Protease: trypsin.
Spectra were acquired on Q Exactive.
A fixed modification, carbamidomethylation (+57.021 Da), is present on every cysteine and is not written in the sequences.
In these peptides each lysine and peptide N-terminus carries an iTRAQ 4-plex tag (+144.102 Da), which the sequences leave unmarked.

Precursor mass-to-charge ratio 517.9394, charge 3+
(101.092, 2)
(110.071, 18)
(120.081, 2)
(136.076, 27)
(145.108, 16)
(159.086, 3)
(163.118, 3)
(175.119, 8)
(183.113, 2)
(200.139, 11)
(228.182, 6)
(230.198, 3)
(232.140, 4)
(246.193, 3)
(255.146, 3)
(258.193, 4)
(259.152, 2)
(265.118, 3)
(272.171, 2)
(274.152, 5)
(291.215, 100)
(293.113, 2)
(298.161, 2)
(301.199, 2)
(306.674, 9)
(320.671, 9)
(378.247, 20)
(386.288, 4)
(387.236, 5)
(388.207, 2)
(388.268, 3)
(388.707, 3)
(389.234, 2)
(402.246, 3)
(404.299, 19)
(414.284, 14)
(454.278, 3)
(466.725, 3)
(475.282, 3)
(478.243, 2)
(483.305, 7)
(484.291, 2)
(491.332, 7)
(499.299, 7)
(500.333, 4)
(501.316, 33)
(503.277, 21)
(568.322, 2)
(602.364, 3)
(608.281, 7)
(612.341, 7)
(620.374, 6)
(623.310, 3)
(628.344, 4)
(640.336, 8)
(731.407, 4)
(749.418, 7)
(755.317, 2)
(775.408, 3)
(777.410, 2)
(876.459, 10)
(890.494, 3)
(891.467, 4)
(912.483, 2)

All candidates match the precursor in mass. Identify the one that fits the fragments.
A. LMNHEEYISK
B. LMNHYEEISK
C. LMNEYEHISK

B

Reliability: confident, 99%
Explained peaks: 291.215: y1 | 378.247: y2 | 491.332: y3 | 620.374: y4 | 749.418: y5 | 912.483: y6 | 258.193: b1 | 389.234: b2 | 503.277: b3 | 640.336: b4 | 320.671: b4^2 | 466.725: b6^2 | 602.364: y4-H2O | 731.407: y5-H2O | 623.310: b4-NH3 | 230.198: a1 | 475.282: a3 | 612.341: a4 | 265.118: internal-YE-CO | 293.113: internal-YE | 110.071: imm. H | 136.076: imm. Y | 145.108: whole tag